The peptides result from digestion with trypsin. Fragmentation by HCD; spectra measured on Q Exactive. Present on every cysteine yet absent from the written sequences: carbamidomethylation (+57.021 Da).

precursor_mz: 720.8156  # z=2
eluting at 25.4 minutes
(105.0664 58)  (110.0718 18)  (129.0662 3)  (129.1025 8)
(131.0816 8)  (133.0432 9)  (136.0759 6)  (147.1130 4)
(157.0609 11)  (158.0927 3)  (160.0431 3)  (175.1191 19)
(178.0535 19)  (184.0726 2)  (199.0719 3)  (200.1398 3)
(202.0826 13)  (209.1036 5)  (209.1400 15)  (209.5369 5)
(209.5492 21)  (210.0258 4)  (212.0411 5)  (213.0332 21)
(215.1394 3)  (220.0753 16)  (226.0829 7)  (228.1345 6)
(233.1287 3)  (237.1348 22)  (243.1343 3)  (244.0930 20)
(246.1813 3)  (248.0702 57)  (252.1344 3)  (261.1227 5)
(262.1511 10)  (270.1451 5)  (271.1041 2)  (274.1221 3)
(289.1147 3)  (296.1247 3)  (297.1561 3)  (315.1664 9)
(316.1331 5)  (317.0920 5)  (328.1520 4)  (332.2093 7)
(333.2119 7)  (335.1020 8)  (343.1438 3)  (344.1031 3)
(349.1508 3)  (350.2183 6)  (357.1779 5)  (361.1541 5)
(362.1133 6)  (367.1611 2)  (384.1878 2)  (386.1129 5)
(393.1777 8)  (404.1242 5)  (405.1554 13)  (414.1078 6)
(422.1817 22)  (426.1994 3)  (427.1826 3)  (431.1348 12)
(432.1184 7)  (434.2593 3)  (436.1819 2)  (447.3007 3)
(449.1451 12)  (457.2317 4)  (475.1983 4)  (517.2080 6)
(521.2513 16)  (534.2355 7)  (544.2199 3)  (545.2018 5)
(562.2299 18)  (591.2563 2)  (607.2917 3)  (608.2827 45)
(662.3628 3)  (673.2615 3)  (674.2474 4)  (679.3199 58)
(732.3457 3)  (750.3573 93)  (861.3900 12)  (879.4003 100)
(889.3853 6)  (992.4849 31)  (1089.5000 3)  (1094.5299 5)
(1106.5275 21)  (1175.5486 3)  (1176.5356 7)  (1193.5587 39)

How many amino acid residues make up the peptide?
13 residues.

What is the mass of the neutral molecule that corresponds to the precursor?
It is 1439.617 Da, since (m/z − 1.00728) × 2 gives that value.

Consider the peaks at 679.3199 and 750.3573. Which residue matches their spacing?
gap=71.0374; residue=alanine (A); residue mass=71.0371

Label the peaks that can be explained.
175.1191 [y1], 262.1511 [y2], 422.1817 [y3], 521.2513 [y4], 608.2827 [y5], 679.3199 [y6], 750.3573 [y7], 879.4003 [y8], 992.4849 [y9], 1106.5275 [y10], 1193.5587 [y11], 248.0702 [b2], 335.1020 [b3], 449.1451 [b4], 562.2299 [b5], 158.0927 [y1-NH3], 405.1554 [y3-NH3], 591.2563 [y5-NH3], 732.3457 [y7-H2O], 861.3900 [y8-H2O], 1089.5000 [y10-NH3], 1175.5486 [y11-H2O], 1176.5356 [y11-NH3], 317.0920 [b3-H2O], 431.1348 [b4-H2O], 432.1184 [b4-NH3], 544.2199 [b5-H2O], 545.2018 [b5-NH3], 673.2615 [b6-H2O], 674.2474 [b6-NH3], 220.0753 [a2], 534.2355 [a5], 184.0726 [SN-H2O internal], 200.1398 [NL-CO internal], 202.0826 [SN internal], 215.1394 [LE-CO internal], 228.1345 [NL internal], 243.1343 [LE internal], 297.1561 [SNL-H2O internal], 315.1664 [SNL internal], 344.1031 [CSN-H2O internal], 357.1779 [NLE internal], 362.1133 [CSN internal], 475.1983 [CSNL internal], 133.0432 [imm. C(cam)]

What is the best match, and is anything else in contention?
SCSNLEAASVCSR
Probability: 99%
Runners-up: none

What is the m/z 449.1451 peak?
Peak m/z 449.1451 -> b4: the first 4 residues (SCSN), charge 1+.

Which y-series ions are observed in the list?
y1, y2, y3, y4, y5, y6, y7, y8, y9, y10 and y11.